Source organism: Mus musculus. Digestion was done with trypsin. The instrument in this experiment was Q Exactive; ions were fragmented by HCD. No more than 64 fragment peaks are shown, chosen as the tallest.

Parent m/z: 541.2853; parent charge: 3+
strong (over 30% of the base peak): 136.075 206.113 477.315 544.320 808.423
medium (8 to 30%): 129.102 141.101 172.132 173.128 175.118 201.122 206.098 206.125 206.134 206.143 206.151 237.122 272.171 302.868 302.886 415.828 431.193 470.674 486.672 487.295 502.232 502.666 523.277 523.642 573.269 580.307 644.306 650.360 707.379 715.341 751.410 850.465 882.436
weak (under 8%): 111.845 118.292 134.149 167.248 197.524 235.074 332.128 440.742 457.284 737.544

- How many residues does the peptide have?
  15 residues long.

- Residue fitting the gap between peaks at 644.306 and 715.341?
  They sit 71.035 apart, and that matches alanine (A) (residue mass 71.037).

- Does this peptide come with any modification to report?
  Yes, record oxidation on M4 and carbamidomethylation on K13.

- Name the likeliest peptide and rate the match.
  APSM(+15.99)VAAAVTYSK(+57.02)PR (very likely, 85%)

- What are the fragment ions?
  m/z 136.075: imm. Y
m/z 141.101: a2
m/z 175.118: y1
m/z 272.171: y2
m/z 332.128: PSM(+15.99) internal
m/z 431.193: PSM(+15.99)V internal
m/z 457.284: y3
m/z 502.232: b5
m/z 544.320: y4
m/z 573.269: b6
m/z 580.307: b7-CH4SO
m/z 644.306: b7
m/z 707.379: y5
m/z 715.341: b8
m/z 808.423: y6

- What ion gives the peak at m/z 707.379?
  m/z 707.379 represents y5, namely the last 5 residues (YSKPR), charge 1+.

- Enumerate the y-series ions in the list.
  y1, y2, y3, y4, y5 and y6.